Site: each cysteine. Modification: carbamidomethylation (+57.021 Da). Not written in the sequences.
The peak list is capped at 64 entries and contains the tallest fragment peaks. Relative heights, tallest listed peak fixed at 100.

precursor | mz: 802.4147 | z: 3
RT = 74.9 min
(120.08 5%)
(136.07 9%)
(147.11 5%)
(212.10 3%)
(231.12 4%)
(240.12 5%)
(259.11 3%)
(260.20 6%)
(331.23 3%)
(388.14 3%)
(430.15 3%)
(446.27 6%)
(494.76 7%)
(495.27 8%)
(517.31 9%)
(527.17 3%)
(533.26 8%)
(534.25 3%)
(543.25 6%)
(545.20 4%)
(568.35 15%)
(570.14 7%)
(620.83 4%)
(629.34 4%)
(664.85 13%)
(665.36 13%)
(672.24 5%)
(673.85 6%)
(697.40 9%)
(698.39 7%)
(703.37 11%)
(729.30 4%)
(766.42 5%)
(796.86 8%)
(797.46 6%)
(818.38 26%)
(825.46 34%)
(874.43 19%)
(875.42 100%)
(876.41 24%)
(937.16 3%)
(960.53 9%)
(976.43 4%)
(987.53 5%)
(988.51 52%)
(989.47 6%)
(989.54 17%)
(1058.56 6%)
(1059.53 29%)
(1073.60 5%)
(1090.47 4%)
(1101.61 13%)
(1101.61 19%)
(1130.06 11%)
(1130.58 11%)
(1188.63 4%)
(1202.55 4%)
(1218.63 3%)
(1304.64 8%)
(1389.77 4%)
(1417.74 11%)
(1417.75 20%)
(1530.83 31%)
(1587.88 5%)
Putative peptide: RVQLAEQYLSSAALGDAN[Deamidated]ADAIK
Confidence: 95%
Next best: -
Calculated monoisotopic mass: 2404.2234 Da | Mass error: -0.5 ppm | Share of listed intensity explained: 65% | Cleavages seen: 16 of 22 | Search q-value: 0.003 | Measured neutral mass: 2404.222 Da | Order not fixed by the main ion series: R1-A5, A17-N18, D20-A21
What each peak is: 120.08 [b2-NH3++] | 136.07 [Y immonium] | 147.11 [y1] | 260.20 [y2] | 446.27 [y4] | 494.76 [b8++] | 517.31 [y5] | 534.25 [internal EQYL] | 568.35 [b5] | 629.34 [b11-H2O++] | 664.85 [b12-H2O++] | 673.85 [b12++] | 697.40 [b6] | 703.37 [y7] | 797.46 [a7] | 818.38 [y8] | 825.46 [b7] | 875.42 [y9] | 960.53 [a8] | 988.51 [b8] | 1059.53 [y11] | 1073.60 [a9] | 1101.61 [b9] | 1130.06 [b22++] | 1130.58 [y12] | 1188.63 [b10] | 1304.64 [y14] | 1417.74 [b13] | 1530.83 [b14]

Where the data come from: The study looks for phosphoproteins that act downstream of SnRK2 protein kinases in abscisic acid (ABA) signalling in the moss Physcomitrella patens. Phosphoproteomes of a SnRK2 quadruple knockout mutant were measured by label-free LC-MS/MS, presumably alongside wild type. Protein digestion was performed with trypsin. Mass spectrometer used: TripleTOF 5600.